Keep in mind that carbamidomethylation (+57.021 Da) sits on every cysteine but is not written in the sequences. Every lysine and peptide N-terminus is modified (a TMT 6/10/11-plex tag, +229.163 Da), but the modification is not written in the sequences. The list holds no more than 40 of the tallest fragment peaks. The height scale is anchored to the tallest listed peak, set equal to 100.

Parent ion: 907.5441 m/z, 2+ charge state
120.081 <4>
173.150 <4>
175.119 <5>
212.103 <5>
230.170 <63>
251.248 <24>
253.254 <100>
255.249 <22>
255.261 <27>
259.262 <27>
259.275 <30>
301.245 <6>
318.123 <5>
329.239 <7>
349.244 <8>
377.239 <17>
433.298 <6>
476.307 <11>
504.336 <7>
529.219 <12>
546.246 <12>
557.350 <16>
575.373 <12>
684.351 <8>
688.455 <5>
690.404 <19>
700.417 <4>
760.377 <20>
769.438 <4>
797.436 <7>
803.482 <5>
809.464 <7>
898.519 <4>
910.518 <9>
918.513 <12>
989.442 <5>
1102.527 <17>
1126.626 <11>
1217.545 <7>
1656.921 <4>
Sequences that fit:
- VLDINNLDLAAGK (probable, 90%)
Modifications: only the fixed ones
Share of listed intensity explained: 25%
Cleavages seen: 8 of 12
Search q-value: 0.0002
Protein: Mitochondrial import inner membrane translocase subunit TIM44 (MGAL_10B046985, A0A8B6H3K7)
Protein positions: 203-215
Protein's organism: Mytilus galloprovincialis
Neutral mass: 1813.074 Da
Order taken from the database: L2-D3, I4-N6, G12-K13
Peak labels: cleaved tag = 230.17; b3 = 557.35; y4 = 575.37; b8 = 1126.63; b1 = 329.24; y3 = 504.34; a1 = 301.25; y2 = 433.30; y5 = 688.46; y6 = 803.48; b6 = 898.52

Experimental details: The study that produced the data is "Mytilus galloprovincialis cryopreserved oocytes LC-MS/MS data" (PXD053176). Sample from Mytilus galloprovincialis. Sample details: material: oocytes; multiplexed conditions: seawater control, DMSO 1.5 M, ethylene glycol 1.5 M, each cryoprotectant with flash freezing or monitored slow freezing; fraction: 6. The sample was digested using trypsin. Instrument of acquisition: LTQ Orbitrap Elite.